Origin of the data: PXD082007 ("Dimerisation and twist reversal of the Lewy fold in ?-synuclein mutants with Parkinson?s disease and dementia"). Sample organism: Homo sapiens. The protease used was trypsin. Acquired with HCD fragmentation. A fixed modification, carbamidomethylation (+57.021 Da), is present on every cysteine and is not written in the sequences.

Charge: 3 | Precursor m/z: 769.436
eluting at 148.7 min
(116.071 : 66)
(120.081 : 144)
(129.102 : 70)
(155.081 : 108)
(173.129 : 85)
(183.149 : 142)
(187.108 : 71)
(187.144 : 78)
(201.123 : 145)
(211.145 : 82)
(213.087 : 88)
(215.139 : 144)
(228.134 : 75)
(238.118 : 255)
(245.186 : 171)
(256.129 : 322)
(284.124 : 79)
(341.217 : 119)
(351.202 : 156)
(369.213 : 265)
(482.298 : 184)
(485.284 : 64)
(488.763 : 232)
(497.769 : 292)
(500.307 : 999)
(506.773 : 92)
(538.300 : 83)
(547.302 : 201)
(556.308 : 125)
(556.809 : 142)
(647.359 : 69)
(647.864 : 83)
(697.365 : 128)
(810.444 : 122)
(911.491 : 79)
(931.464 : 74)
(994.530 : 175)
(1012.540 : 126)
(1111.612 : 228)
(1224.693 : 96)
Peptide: SQRLPDLTTVISVDAPLPGTLL, highly likely, 90%
Formula: C103H176N26O33
Monoisotopic mass: 2305.2893 Da
Matched intensity: 84%
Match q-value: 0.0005
Protein match: Medium-chain acyl-CoA ligase ACSF2, mitochondrial (ACSF2, Q96CM8)
Residues: 207-228
Measured neutral mass: 2305.286 Da
Residues the ladder does not order: S1-L4, P5-D6, S12-L17, P18-T20
Explained peaks:
(116.071 : 66) [?]
(120.081 : 144) [?]
(129.102 : 70) [?]
(155.081 : 108) [int PG]
(173.129 : 85) [int TV-CO]
(183.149 : 142) [int LP-CO]
(187.108 : 71) [int SV]
(187.144 : 78) [int LT-CO]
(201.123 : 145) [int TV]
(211.145 : 82) [int LP]
(213.087 : 88) [int PD]
(215.139 : 144) [int LT]
(228.134 : 75) [?]
(238.118 : 255) [int PGT-H2O]
(245.186 : 171) [y2]
(256.129 : 322) [int PGT]
(284.124 : 79) [int DAP]
(341.217 : 119) [?]
(351.202 : 156) [?]
(369.213 : 265) [int LPGT]
(482.298 : 184) [y5-H2O]
(485.284 : 64) [b4]
(488.763 : 232) [?]
(497.769 : 292) [b9-H2O 2+]
(500.307 : 999) [y5]
(506.773 : 92) [b9 2+]
(538.300 : 83) [?]
(547.302 : 201) [b10-H2O 2+]
(556.308 : 125) [b10 2+]
(556.809 : 142) [b10 2+ isotope]
(647.359 : 69) [b12-H2O 2+]
(647.864 : 83) [b12-H2O 2+ isotope]
(697.365 : 128) [b6]
(810.444 : 122) [b7]
(911.491 : 79) [b8]
(931.464 : 74) [?]
(994.530 : 175) [b9-H2O]
(1012.540 : 126) [b9]
(1111.612 : 228) [b10]
(1224.693 : 96) [b11]